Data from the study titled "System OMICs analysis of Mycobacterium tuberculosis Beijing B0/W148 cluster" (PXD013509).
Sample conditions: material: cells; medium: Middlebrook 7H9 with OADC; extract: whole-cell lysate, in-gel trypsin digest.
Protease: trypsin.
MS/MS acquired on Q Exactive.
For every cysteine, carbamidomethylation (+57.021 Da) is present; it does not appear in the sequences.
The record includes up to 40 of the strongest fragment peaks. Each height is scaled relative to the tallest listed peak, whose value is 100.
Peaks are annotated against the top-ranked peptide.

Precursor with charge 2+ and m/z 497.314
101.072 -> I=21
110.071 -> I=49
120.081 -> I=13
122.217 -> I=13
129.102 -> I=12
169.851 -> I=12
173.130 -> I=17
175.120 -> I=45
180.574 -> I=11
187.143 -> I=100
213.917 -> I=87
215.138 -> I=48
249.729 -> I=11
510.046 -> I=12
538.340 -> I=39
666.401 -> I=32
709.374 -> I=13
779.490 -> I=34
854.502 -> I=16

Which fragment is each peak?
| m/z | ion |
|---|---|
| 175.120 | y1 |
| 538.340 | y4 |
| 666.401 | y5 |
| 779.490 | y6 |
| 215.138 | b2 |
| 187.143 | a2 |
| 101.072 | Q immonium |
| 110.071 | H immonium |

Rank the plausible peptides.
TLIQHLIR
Probability correct: 0.99
Runners-up: none found

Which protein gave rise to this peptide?
Glutamine-dependent NAD(+) synthetase (nadE, P9WJJ3), residues 511 to 518.